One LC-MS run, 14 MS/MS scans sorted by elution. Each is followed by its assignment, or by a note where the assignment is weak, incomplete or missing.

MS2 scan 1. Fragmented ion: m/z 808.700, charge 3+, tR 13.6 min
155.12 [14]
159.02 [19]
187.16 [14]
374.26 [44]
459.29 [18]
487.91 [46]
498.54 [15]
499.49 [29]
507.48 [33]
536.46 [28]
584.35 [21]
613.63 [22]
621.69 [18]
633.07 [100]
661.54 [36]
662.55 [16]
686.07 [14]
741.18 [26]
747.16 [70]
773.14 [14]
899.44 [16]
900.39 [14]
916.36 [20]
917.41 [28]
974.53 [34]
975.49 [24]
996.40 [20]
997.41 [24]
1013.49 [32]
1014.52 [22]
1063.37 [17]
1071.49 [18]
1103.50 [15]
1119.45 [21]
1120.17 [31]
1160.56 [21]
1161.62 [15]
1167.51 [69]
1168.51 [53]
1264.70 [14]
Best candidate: GEP[+15.9949]GPQGHAGAQGPPGPP[+15.9949]GNNGSP[+15.9949]GGK
Est. probability: 0.20
Other candidates: GEP[+15.9949]GPQGHAGAQGPP[+15.9949]GPPGNNGSP[+15.9949]GGK (0.15)
Localization is not certain.
Annotation under the best match:
155.12 [14] [?]
159.02 [19] [a2]
187.16 [14] [b2 or y2-NH3]
374.26 [44] [y4]
459.29 [18] [?]
487.91 [46] [?]
498.54 [15] [?]
499.49 [29] [?]
507.48 [33] [y11++]
536.46 [28] [?]
584.35 [21] [y13++]
613.63 [22] [?]
621.69 [18] [?]
633.07 [100] [y14++]
661.54 [36] [y15++]
662.55 [16] [?]
686.07 [14] [?]
741.18 [26] [?]
747.16 [70] [y25+++]
773.14 [14] [?]
899.44 [16] [y10-NH3]
900.39 [14] [?]
916.36 [20] [y10]
917.41 [28] [?]
974.53 [34] [?]
975.49 [24] [?]
996.40 [20] [y11-NH3]
997.41 [24] [?]
1013.49 [32] [y11]
1014.52 [22] [y11 isotope]
1063.37 [17] [y24++]
1071.49 [18] [?]
1103.50 [15] [b12]
1119.45 [21] [y25++]
1120.17 [31] [?]
1160.56 [21] [b13]
1161.62 [15] [b13 isotope]
1167.51 [69] [y13]
1168.51 [53] [y13 isotope]
1264.70 [14] [y14]

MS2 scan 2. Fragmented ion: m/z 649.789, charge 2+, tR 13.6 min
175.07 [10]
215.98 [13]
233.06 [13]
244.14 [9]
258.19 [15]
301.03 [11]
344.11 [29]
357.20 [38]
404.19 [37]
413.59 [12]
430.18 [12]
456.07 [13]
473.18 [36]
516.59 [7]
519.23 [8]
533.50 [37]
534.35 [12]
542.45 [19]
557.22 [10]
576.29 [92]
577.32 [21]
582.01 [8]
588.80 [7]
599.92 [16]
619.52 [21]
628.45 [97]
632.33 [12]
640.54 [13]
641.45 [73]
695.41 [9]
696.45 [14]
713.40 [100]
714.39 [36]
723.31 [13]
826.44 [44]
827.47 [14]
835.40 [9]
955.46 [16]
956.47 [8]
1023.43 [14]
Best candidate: [+43.0058]-GDQELHGDQTR
Est. probability: 0.85
Annotation:
175.07 [10] [y1]
215.98 [13] [b2]
233.06 [13] [?]
244.14 [9] [?]
258.19 [15] [y2-H2O]
301.03 [11] [?]
344.11 [29] [b3]
357.20 [38] [y6++]
404.19 [37] [y3]
413.59 [12] [?]
430.18 [12] [?]
456.07 [13] [b4-NH3]
473.18 [36] [b4]
516.59 [7] [?]
519.23 [8] [y4]
533.50 [37] [?]
534.35 [12] [?]
542.45 [19] [y9++]
557.22 [10] [?]
576.29 [92] [y5]
577.32 [21] [y5 isotope]
582.01 [8] [?]
588.80 [7] [?]
599.92 [16] [y10++]
619.52 [21] [?]
628.45 [97] [?]
632.33 [12] [?]
640.54 [13] [?]
641.45 [73] [?]
695.41 [9] [y6-H2O or a6]
696.45 [14] [?]
713.40 [100] [y6]
714.39 [36] [y6 isotope]
723.31 [13] [b6]
826.44 [44] [y7]
827.47 [14] [y7 isotope]
835.40 [9] [?]
955.46 [16] [y8]
956.47 [8] [y8 isotope]
1023.43 [14] [b9]

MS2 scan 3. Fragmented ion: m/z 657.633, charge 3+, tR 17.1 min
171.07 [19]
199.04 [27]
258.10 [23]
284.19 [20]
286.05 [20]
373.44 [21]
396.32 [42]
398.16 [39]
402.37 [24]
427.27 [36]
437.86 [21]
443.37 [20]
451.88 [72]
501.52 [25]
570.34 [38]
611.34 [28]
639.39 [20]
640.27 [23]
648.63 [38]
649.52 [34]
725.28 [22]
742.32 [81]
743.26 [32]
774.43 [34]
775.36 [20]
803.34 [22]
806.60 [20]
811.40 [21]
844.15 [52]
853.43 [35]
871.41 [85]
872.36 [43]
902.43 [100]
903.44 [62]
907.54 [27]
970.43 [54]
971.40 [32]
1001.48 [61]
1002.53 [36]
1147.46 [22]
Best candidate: VSSHAEYQVVEGDGDGGHK
Est. probability: 0.99
Annotation:
171.07 [19] [y3++]
199.04 [27] [?]
258.10 [23] [?]
284.19 [20] [y2]
286.05 [20] [?]
373.44 [21] [?]
396.32 [42] [?]
398.16 [39] [y4]
402.37 [24] [?]
427.27 [36] [?]
437.86 [21] [?]
443.37 [20] [?]
451.88 [72] [b8++]
501.52 [25] [b9++]
570.34 [38] [y6]
611.34 [28] [b6]
639.39 [20] [?]
640.27 [23] [?]
648.63 [38] [?]
649.52 [34] [?]
725.28 [22] [y8-NH3]
742.32 [81] [y8]
743.26 [32] [y8 isotope]
774.43 [34] [b7]
775.36 [20] [b7 isotope]
803.34 [22] [?]
806.60 [20] [?]
811.40 [21] [?]
844.15 [52] [b17++]
853.43 [35] [?]
871.41 [85] [y9]
872.36 [43] [y9 isotope]
902.43 [100] [b8]
903.44 [62] [b8 isotope]
907.54 [27] [?]
970.43 [54] [y10]
971.40 [32] [y10 isotope]
1001.48 [61] [b9]
1002.53 [36] [b9 isotope]
1147.46 [22] [?]

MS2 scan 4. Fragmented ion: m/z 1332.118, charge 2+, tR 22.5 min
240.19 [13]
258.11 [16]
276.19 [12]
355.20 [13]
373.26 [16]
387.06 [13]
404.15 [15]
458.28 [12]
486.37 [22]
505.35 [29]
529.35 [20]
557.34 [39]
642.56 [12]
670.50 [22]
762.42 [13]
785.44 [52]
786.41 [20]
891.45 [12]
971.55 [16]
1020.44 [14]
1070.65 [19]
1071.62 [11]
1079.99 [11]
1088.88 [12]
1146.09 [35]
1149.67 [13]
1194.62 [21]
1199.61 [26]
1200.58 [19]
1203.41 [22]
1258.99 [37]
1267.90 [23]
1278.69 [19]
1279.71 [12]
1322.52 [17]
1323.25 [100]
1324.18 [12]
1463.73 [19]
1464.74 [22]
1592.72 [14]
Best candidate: KEDIAIN[+0.9840]GEVEGKEEEEQETQEK as its M+1 isotope
Est. probability: 0.90
Annotation:
240.19 [13] [b2-H2O]
258.11 [16] [b2]
276.19 [12] [y2]
355.20 [13] [b3-H2O]
373.26 [16] [b3]
387.06 [13] [?]
404.15 [15] [y3]
458.28 [12] [a4]
486.37 [22] [b4]
505.35 [29] [y4]
529.35 [20] [a5]
557.34 [39] [b5]
642.56 [12] [a6]
670.50 [22] [b6]
762.42 [13] [y6]
785.44 [52] [b7]
786.41 [20] [b7 isotope]
891.45 [12] [y7]
971.55 [16] [b9]
1020.44 [14] [y8]
1070.65 [19] [b10]
1071.62 [11] [b10 isotope]
1079.99 [11] [?]
1088.88 [12] [?]
1146.09 [35] [?]
1149.67 [13] [y9]
1194.62 [21] [?]
1199.61 [26] [b11]
1200.58 [19] [b11 isotope]
1203.41 [22] [y21++]
1258.99 [37] [b22++ or y22-H2O++]
1267.90 [23] [y22++]
1278.69 [19] [y10]
1279.71 [12] [y10 isotope]
1322.52 [17] [prec-H2O++]
1323.25 [100] [?]
1324.18 [12] [?]
1463.73 [19] [y12]
1464.74 [22] [?]
1592.72 [14] [y13]

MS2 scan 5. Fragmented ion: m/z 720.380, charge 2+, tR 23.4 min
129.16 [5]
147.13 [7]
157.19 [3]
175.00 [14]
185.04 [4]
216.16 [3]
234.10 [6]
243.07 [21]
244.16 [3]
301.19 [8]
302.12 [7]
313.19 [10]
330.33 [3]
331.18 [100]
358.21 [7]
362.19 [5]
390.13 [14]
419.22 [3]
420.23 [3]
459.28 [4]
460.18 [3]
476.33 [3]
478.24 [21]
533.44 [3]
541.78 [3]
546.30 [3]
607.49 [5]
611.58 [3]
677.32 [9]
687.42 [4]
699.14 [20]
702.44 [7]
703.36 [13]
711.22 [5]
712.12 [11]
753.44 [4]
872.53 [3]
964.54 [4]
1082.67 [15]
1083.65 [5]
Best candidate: [+43.0058]-ASRPIANPNPGFR
Est. probability: 0.35
Annotation:
129.16 [5] [?]
147.13 [7] [?]
157.19 [3] [y1-H2O]
175.00 [14] [y1]
185.04 [4] [?]
216.16 [3] [?]
234.10 [6] [?]
243.07 [21] [?]
244.16 [3] [?]
301.19 [8] [?]
302.12 [7] [?]
313.19 [10] [?]
330.33 [3] [a3]
331.18 [100] [?]
358.21 [7] [b3]
362.19 [5] [y3-NH3]
390.13 [14] [?]
419.22 [3] [?]
420.23 [3] [?]
459.28 [4] [y4-NH3]
460.18 [3] [?]
476.33 [3] [y4]
478.24 [21] [?]
533.44 [3] [?]
541.78 [3] [y10++]
546.30 [3] [?]
607.49 [5] [?]
611.58 [3] [?]
677.32 [9] [?]
687.42 [4] [y6]
699.14 [20] [?]
702.44 [7] [?]
703.36 [13] [?]
711.22 [5] [?]
712.12 [11] [prec-NH3++]
753.44 [4] [b7]
872.53 [3] [y8]
964.54 [4] [b9]
1082.67 [15] [y10]
1083.65 [5] [y10 isotope]

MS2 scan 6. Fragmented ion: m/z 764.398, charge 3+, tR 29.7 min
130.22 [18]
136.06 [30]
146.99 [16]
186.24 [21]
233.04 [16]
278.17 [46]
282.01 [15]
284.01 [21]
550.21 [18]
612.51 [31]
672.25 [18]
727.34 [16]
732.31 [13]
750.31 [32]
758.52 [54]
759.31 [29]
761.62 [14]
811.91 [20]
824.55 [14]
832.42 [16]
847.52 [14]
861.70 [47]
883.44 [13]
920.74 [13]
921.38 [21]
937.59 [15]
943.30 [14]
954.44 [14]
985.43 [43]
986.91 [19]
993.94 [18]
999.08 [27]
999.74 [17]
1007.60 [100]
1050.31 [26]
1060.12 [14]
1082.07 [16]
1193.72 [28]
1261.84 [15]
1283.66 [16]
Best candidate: unassigned

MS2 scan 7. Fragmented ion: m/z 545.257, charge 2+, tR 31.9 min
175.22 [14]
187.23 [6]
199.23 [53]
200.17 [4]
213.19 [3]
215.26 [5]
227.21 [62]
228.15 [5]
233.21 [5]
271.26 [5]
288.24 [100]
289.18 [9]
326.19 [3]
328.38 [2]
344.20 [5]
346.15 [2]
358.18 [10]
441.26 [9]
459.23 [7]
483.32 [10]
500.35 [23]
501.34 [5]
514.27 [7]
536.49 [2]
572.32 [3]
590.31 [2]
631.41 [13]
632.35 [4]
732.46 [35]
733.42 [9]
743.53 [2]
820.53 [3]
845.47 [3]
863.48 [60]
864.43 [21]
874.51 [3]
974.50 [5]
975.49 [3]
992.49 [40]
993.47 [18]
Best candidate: PEMTMPDIR
Est. probability: 0.99
Annotation:
175.22 [14] [y1]
187.23 [6] [?]
199.23 [53] [a2]
200.17 [4] [?]
213.19 [3] [?]
215.26 [5] [?]
227.21 [62] [b2]
228.15 [5] [?]
233.21 [5] [?]
271.26 [5] [y2-NH3]
288.24 [100] [y2]
289.18 [9] [?]
326.19 [3] [?]
328.38 [2] [?]
344.20 [5] [?]
346.15 [2] [?]
358.18 [10] [b3]
441.26 [9] [b4-H2O]
459.23 [7] [b4]
483.32 [10] [y4-NH3]
500.35 [23] [y4]
501.34 [5] [y4 isotope]
514.27 [7] [?]
536.49 [2] [prec-H2O++]
572.32 [3] [b5-H2O]
590.31 [2] [b5]
631.41 [13] [y5]
632.35 [4] [y5 isotope]
732.46 [35] [y6]
733.42 [9] [y6 isotope]
743.53 [2] [?]
820.53 [3] [?]
845.47 [3] [y7-H2O]
863.48 [60] [y7]
864.43 [21] [y7 isotope]
874.51 [3] [?]
974.50 [5] [y8-H2O]
975.49 [3] [?]
992.49 [40] [y8]
993.47 [18] [y8 isotope]

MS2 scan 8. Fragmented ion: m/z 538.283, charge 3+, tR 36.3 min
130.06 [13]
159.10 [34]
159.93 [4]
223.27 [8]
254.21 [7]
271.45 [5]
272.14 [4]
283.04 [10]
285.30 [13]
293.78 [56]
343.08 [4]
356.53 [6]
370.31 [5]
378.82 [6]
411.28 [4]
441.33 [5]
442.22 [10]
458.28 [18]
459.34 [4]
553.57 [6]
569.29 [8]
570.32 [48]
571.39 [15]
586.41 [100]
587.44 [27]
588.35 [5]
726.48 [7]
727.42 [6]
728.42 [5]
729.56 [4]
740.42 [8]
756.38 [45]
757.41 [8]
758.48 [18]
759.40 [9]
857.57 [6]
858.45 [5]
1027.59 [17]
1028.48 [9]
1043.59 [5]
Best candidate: [+43.0058]-ERIQWVGDPRWK
Est. probability: 0.35
Annotation:
130.06 [13] [y1-NH3]
159.10 [34] [Imm-W]
159.93 [4] [?]
223.27 [8] [?]
254.21 [7] [?]
271.45 [5] [?]
272.14 [4] [?]
283.04 [10] [?]
285.30 [13] [?]
293.78 [56] [y4++]
343.08 [4] [?]
356.53 [6] [?]
370.31 [5] [?]
378.82 [6] [b5++]
411.28 [4] [?]
441.33 [5] [?]
442.22 [10] [b3]
458.28 [18] [?]
459.34 [4] [?]
553.57 [6] [?]
569.29 [8] [y4-NH3]
570.32 [48] [b4]
571.39 [15] [b4 isotope]
586.41 [100] [y4]
587.44 [27] [y4 isotope]
588.35 [5] [?]
726.48 [7] [?]
727.42 [6] [?]
728.42 [5] [?]
729.56 [4] [?]
740.42 [8] [y6-H2O]
756.38 [45] [b5]
757.41 [8] [b5 isotope]
758.48 [18] [y6]
759.40 [9] [y6 isotope]
857.57 [6] [y7]
858.45 [5] [?]
1027.59 [17] [b8]
1028.48 [9] [b8 isotope]
1043.59 [5] [y8]

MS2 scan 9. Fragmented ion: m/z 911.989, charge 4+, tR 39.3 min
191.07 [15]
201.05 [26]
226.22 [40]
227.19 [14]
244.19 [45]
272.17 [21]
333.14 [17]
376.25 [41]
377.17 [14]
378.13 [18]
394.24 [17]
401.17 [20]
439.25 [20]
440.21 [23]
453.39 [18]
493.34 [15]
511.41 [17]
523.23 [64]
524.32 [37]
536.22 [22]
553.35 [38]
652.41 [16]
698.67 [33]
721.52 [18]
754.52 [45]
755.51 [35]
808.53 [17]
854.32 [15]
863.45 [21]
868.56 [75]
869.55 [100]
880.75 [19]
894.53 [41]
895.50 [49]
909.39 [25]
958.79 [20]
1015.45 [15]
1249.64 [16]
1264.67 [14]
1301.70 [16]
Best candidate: AEAEAATGAGFTAPQIELVGPRLPSAEVGVPQVSVPK as its M+1 isotope
Est. probability: 0.80
Annotation:
191.07 [15] [?]
201.05 [26] [b2]
226.22 [40] [y2-H2O]
227.19 [14] [?]
244.19 [45] [y2]
272.17 [21] [b3]
333.14 [17] [?]
376.25 [41] [?]
377.17 [14] [?]
378.13 [18] [?]
394.24 [17] [?]
401.17 [20] [b4]
439.25 [20] [?]
440.21 [23] [?]
453.39 [18] [?]
493.34 [15] [?]
511.41 [17] [y5-H2O]
523.23 [64] [?]
524.32 [37] [?]
536.22 [22] [?]
553.35 [38] [?]
652.41 [16] [?]
698.67 [33] [?]
721.52 [18] [?]
754.52 [45] [y7]
755.51 [35] [?]
808.53 [17] [b17++]
854.32 [15] [?]
863.45 [21] [?]
868.56 [75] [?]
869.55 [100] [?]
880.75 [19] [y17++]
894.53 [41] [?]
895.50 [49] [?]
909.39 [25] [y18++]
958.79 [20] [y19++]
1015.45 [15] [y20++]
1249.64 [16] [?]
1264.67 [14] [?]
1301.70 [16] [?]

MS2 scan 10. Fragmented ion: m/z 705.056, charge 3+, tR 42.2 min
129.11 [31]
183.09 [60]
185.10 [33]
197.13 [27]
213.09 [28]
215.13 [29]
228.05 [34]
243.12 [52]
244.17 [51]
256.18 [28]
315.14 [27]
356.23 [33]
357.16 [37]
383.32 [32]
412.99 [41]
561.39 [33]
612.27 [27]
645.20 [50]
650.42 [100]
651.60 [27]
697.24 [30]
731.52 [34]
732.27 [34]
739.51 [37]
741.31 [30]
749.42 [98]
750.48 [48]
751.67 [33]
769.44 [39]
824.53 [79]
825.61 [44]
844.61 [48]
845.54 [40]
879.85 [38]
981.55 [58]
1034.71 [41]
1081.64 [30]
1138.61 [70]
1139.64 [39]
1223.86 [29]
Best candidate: LELPGTQVAGGDLLVGEGIFK
Est. probability: 0.90
Annotation:
129.11 [31] [y1-H2O]
183.09 [60] [?]
185.10 [33] [?]
197.13 [27] [?]
213.09 [28] [?]
215.13 [29] [a2]
228.05 [34] [?]
243.12 [52] [b2]
244.17 [51] [?]
256.18 [28] [?]
315.14 [27] [?]
356.23 [33] [b3]
357.16 [37] [?]
383.32 [32] [?]
412.99 [41] [?]
561.39 [33] [?]
612.27 [27] [?]
645.20 [50] [?]
650.42 [100] [y6]
651.60 [27] [y6 isotope]
697.24 [30] [?]
731.52 [34] [?]
732.27 [34] [?]
739.51 [37] [b7]
741.31 [30] [?]
749.42 [98] [y7]
750.48 [48] [y7 isotope]
751.67 [33] [?]
769.44 [39] [?]
824.53 [79] [?]
825.61 [44] [?]
844.61 [48] [?]
845.54 [40] [?]
879.85 [38] [y18++]
981.55 [58] [?]
1034.71 [41] [?]
1081.64 [30] [?]
1138.61 [70] [b12]
1139.64 [39] [b12 isotope]
1223.86 [29] [?]

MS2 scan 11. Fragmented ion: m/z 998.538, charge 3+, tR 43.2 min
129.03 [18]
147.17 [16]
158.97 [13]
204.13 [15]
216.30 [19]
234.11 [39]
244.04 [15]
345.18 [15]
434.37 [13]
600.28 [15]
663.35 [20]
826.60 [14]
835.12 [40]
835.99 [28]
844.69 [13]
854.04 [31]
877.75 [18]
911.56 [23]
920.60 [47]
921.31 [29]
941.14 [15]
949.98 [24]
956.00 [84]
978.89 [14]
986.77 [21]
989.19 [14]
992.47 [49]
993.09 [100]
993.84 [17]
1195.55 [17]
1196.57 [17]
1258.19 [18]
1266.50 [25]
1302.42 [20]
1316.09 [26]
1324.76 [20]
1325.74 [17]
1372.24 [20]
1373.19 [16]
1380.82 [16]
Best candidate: GPRLRMPTFGLSLLEPR[+0.9840]PSGPEAVAESK
Est. probability: 0.15
Other candidates: GPRLRMPTFGLSLLEPRPSGPEAVAESK as its M+1 isotope (0.15)
A deamidated peptide is hard to tell from a heavier isotope of the unmodified one.
Annotation under the best match:
129.03 [18] [y1-H2O]
147.17 [16] [y1]
158.97 [13] [?]
204.13 [15] [?]
216.30 [19] [?]
234.11 [39] [y2]
244.04 [15] [?]
345.18 [15] [y3-H2O]
434.37 [13] [y4]
600.28 [15] [?]
663.35 [20] [y13++]
826.60 [14] [?]
835.12 [40] [b15++]
835.99 [28] [?]
844.69 [13] [?]
854.04 [31] [b24+++]
877.75 [18] [?]
911.56 [23] [?]
920.60 [47] [?]
921.31 [29] [?]
941.14 [15] [y18++]
949.98 [24] [b27+++]
956.00 [84] [?]
978.89 [14] [?]
986.77 [21] [?]
989.19 [14] [?]
992.47 [49] [prec-H2O+++]
993.09 [100] [?]
993.84 [17] [?]
1195.55 [17] [b22++]
1196.57 [17] [?]
1258.19 [18] [?]
1266.50 [25] [?]
1302.42 [20] [?]
1316.09 [26] [b25++]
1324.76 [20] [?]
1325.74 [17] [?]
1372.24 [20] [?]
1373.19 [16] [?]
1380.82 [16] [b26++]

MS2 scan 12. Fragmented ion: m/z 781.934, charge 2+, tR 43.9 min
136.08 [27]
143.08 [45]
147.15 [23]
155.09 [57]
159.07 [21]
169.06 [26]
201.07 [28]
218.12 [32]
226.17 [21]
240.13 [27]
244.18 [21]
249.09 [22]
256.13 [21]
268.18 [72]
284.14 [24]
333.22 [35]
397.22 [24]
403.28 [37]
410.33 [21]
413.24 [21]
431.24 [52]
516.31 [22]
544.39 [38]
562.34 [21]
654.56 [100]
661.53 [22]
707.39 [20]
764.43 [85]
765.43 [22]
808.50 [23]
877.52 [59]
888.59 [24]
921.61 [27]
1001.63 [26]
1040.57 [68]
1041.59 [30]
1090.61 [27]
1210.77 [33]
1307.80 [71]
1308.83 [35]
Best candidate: [+43.0058]-VLPGLYLGNFIDAK
Est. probability: 0.85
Annotation:
136.08 [27] [Imm-Y]
143.08 [45] [b1]
147.15 [23] [y1]
155.09 [57] [?]
159.07 [21] [?]
169.06 [26] [?]
201.07 [28] [y2-NH3]
218.12 [32] [y2]
226.17 [21] [?]
240.13 [27] [?]
244.18 [21] [?]
249.09 [22] [?]
256.13 [21] [b2]
268.18 [72] [?]
284.14 [24] [?]
333.22 [35] [y3]
397.22 [24] [?]
403.28 [37] [?]
410.33 [21] [b4]
413.24 [21] [?]
431.24 [52] [?]
516.31 [22] [?]
544.39 [38] [?]
562.34 [21] [?]
654.56 [100] [y12++]
661.53 [22] [?]
707.39 [20] [y6]
764.43 [85] [y7]
765.43 [22] [y7 isotope]
808.50 [23] [?]
877.52 [59] [y8]
888.59 [24] [?]
921.61 [27] [?]
1001.63 [26] [?]
1040.57 [68] [y9]
1041.59 [30] [y9 isotope]
1090.61 [27] [?]
1210.77 [33] [y11]
1307.80 [71] [y12]
1308.83 [35] [y12 isotope]

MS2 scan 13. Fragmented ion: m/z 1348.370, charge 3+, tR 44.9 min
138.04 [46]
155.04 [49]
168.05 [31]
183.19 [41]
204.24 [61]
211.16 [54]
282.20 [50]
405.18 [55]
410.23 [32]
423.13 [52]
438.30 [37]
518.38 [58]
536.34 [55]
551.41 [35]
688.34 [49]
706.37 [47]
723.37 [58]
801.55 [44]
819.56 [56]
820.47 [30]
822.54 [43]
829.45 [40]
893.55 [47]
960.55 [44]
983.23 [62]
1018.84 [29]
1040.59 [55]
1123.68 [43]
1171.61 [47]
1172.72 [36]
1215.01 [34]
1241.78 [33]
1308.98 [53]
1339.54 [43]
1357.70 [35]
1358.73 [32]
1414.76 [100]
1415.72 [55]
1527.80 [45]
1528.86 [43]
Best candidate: SYTAISTIPETVGYSLLPLAPIGGIIGWMFAVEQDGFK as its M+1 isotope
Est. probability: 0.90
Annotation:
138.04 [46] [?]
155.04 [49] [?]
168.05 [31] [?]
183.19 [41] [?]
204.24 [61] [?]
211.16 [54] [?]
282.20 [50] [?]
405.18 [55] [?]
410.23 [32] [?]
423.13 [52] [b4]
438.30 [37] [?]
518.38 [58] [?]
536.34 [55] [b5]
551.41 [35] [?]
688.34 [49] [?]
706.37 [47] [b7-H2O or y6-NH3]
723.37 [58] [y6]
801.55 [44] [?]
819.56 [56] [?]
820.47 [30] [?]
822.54 [43] [y7]
829.45 [40] [?]
893.55 [47] [y8]
960.55 [44] [?]
983.23 [62] [y18++]
1018.84 [29] [y19++]
1040.59 [55] [y9]
1123.68 [43] [y21++]
1171.61 [47] [y10]
1172.72 [36] [y10 isotope]
1215.01 [34] [?]
1241.78 [33] [?]
1308.98 [53] [?]
1339.54 [43] [?]
1357.70 [35] [y11]
1358.73 [32] [y11 isotope]
1414.76 [100] [y12]
1415.72 [55] [y12 isotope]
1527.80 [45] [y13]
1528.86 [43] [y13 isotope]

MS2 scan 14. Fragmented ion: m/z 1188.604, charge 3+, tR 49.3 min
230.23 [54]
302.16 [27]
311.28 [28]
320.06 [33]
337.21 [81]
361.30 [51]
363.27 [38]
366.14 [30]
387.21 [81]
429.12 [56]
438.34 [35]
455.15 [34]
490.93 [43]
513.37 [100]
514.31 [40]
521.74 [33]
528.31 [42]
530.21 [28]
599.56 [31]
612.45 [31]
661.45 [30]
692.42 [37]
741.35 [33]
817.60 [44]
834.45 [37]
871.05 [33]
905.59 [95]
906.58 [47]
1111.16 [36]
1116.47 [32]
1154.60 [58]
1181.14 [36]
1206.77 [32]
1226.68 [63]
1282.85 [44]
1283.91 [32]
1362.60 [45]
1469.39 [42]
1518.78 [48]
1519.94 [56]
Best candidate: TAGAQVVLTDQELQ[+0.9840]LWPSDLDKPSASEGLPPGSR
Est. probability: 0.15
Other candidates: TAGAQVVLTDQ[+0.9840]ELQLWPSDLDKPSASEGLPPGSR (0.15)
Localization is not certain.
Annotation under the best match:
230.23 [54] [b3]
302.16 [27] [y3-NH3]
311.28 [28] [?]
320.06 [33] [?]
337.21 [81] [?]
361.30 [51] [?]
363.27 [38] [?]
366.14 [30] [?]
387.21 [81] [?]
429.12 [56] [b5]
438.34 [35] [?]
455.15 [34] [?]
490.93 [43] [?]
513.37 [100] [y5]
514.31 [40] [y5 isotope]
521.74 [33] [?]
528.31 [42] [b6]
530.21 [28] [?]
599.56 [31] [?]
612.45 [31] [?]
661.45 [30] [?]
692.42 [37] [?]
741.35 [33] [?]
817.60 [44] [?]
834.45 [37] [?]
871.05 [33] [?]
905.59 [95] [y18++]
906.58 [47] [?]
1111.16 [36] [?]
1116.47 [32] [?]
1154.60 [58] [y12]
1181.14 [36] [?]
1206.77 [32] [?]
1226.68 [63] [?]
1282.85 [44] [y13]
1283.91 [32] [y13 isotope]
1362.60 [45] [y25++]
1469.39 [42] [y27++]
1518.78 [48] [y28++]
1519.94 [56] [?]

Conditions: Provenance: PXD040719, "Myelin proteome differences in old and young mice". The origin of the sample is Mus musculus. Myelin isolated by sucrose gradient ultracentrifugation; SDS/DTT lysis, iodoacetamide alkylation, acetone precipitation, LysC/trypsin digestion, HLB desalting; nanoAcquity C18 nanoLC with Orbitrap Fusion Lumos, label-free DDA, MaxQuant iBAQ. Recorded for this sample: strain: C57BL/6J; material: sciatic nerve myelin fraction (pooled nerves); extract: myelin isolated by sucrose gradient ultracentrifugation. The protease here was trypsin. Instrument and fragmentation method: Orbitrap Fusion Lumos, HCD. MS2 resolution: low (0.5 m/z tolerance).